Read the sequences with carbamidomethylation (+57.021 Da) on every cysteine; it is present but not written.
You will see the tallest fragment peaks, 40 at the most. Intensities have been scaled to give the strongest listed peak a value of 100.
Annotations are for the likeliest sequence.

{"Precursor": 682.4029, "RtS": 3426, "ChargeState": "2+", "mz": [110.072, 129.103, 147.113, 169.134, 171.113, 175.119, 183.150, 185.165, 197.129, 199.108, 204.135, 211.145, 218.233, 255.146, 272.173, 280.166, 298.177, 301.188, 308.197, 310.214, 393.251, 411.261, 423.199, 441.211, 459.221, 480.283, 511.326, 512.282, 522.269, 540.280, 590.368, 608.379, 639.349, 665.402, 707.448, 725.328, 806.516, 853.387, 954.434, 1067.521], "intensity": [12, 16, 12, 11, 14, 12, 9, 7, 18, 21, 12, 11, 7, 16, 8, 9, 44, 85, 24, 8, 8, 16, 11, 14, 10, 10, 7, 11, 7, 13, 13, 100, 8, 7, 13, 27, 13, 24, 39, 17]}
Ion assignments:
- 147.113: y1
- 204.135: y2
- 301.188: y3
- 511.326: y5
- 608.379: y6
- 707.448: y7
- 806.516: y8
- 459.221: b3
- 129.103: y1-H2O
- 441.211: b3-H2O
- 540.280: b4-H2O
- 639.349: b5-H2O
- 308.197: internal PPL
- 393.251: internal VVPP
Peptide matches:
* ESK(+114.04)VVVPPLPGK (0.99)
Modifications: a diglycine remnant of ubiquitin on K3; Molecular formula: C62H106N16O18; Theoretical neutral mass: 1362.7871 Da; Error: +3.0 ppm; Share of listed intensity explained: 46%; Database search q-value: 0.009; From protein: Sorting nexin-3 (SNX3, O60493); Residues: 84-95; Measured neutral mass: 1362.791 Da; Residues the ladder does not order: E1-K3, P8-L9

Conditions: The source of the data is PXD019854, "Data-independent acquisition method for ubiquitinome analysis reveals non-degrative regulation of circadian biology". The sample comes from Homo sapiens. The sample: strain: U2OS; material: cells; treatment: MG132 (proteasome inhibitor); dose: 10 µM; time: 4 h; medium: DMEM with 10% fetal bovine serum; extract: diGly (K-ε-GG) antibody enrichment; fraction: pool P2. The digest was prepared with trypsin. Spectra from Q Exactive, fragmentation method HCD.